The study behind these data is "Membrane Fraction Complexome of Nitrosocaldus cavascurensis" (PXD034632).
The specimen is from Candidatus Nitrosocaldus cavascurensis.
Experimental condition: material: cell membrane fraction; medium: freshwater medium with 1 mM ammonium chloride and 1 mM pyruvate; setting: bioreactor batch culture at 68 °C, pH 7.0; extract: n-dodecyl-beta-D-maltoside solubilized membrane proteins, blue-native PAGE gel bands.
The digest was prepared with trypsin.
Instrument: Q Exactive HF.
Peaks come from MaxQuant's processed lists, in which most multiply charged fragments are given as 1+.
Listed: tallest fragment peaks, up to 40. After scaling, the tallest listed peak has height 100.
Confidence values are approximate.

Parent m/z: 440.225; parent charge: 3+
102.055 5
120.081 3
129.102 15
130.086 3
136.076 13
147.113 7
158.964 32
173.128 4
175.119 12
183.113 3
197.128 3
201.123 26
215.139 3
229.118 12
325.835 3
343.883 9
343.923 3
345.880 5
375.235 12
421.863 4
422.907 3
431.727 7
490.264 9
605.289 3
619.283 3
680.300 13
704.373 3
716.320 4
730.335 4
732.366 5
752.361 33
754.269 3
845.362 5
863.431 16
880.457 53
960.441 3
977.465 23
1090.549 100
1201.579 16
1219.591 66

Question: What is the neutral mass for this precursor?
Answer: 1317.653 Da = 3 × (m/z − 1.00728).

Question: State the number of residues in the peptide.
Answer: Its length is 11 residues.

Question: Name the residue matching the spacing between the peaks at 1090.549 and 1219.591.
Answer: Difference 129.042, in line with glutamate (E) (residue mass 129.043).

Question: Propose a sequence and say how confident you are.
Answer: VEISREDDTVR
Estimated confidence: very strong

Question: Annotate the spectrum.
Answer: 175.119 y1 +R | 375.235 y3 +TV | 490.264 y4 +D | 605.289 y5 +D | 977.465 y8 +SRE | 1090.549 y9 +I | 1219.591 y10 +E | 229.118 b2 +VE | 716.320 y6-H2O | 960.441 y8-NH3 | 1201.579 y10-H2O | 201.123 a2 | 102.055 immonium E

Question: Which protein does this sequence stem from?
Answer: Uncharacterized protein (NCAV_0607, A0A2K5AQ86), residues 234 to 244.